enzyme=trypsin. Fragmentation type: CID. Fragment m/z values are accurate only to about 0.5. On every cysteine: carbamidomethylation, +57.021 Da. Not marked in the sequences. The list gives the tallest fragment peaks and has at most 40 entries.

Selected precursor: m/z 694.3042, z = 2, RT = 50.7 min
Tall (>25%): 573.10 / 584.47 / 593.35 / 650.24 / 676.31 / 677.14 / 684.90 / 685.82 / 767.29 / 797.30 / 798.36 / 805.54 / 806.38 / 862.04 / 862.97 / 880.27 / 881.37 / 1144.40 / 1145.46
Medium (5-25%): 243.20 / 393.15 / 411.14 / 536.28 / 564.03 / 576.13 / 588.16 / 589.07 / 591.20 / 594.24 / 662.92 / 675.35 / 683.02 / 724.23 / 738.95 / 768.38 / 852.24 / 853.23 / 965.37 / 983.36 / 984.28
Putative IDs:
  DSSDGEFDAAFVK (confidence 99%)
Modifications: none
Calculated mass: 1386.5939 Da
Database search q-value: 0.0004
What each peak is: y3 (393.15), b6-18 (573.10), b6 (591.20), y11(2+) (593.35), y6 (650.24), prec-18(2+) (684.90), y7 (797.30), y9-18 (965.37), y9 (983.36), y9 13C (984.28)